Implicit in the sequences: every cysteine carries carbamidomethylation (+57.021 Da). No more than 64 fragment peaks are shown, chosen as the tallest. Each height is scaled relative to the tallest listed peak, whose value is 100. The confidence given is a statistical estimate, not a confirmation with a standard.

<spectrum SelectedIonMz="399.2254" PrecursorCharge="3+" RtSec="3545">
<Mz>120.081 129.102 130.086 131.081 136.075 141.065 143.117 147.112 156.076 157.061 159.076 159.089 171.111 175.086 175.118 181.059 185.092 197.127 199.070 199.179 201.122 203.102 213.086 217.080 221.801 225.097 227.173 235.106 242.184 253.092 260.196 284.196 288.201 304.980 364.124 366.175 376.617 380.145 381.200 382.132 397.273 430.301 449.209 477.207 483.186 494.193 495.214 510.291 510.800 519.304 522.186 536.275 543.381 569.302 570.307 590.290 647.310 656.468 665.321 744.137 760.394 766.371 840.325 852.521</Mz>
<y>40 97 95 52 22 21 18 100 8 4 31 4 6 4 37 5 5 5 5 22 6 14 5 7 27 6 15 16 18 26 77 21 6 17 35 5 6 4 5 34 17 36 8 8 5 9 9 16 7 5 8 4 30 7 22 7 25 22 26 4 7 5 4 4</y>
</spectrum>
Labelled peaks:
129.10	y1-H2O
130.09	y1-NH3
131.08	a2
141.07	b2-H2O
143.12	int. LG-CO
147.11	y1
159.08	b2
171.11	int. LG
199.18	int. LL-CO
225.10	int. DH-CO
227.17	int. LL
242.18	y2-H2O
253.09	int. DH
260.20	y2
284.20	int. LLG
364.12	int. EDH-H2O
366.18	int. DHL
382.13	int. EDH
430.30	y4
510.29	y9-H2O(2+)
519.30	y9(2+)
543.38	y5
656.47	y6
766.37	b7
Assignment: GTEDHLLGILK
Certainty: 99%
Chemical formula: C53H90N14O17 | Calculated mass: 1194.6608 Da | Explained intensity: 65% | Backbone bonds with an ion: 6 of 10 | Protein: PWWP domain-containing DNA repair factor 3B (Pwwp3b, Q4VA55) | Neutral mass: 1194.654 Da | Residues whose order the peaks leave open: G1-T2, E3-H5, G8-I9

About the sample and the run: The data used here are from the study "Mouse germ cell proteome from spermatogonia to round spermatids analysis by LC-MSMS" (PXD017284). Species of origin: Mus musculus. Protein cleavage by trypsin. The instrument in this experiment was Q Exactive HF; ions were fragmented by HCD.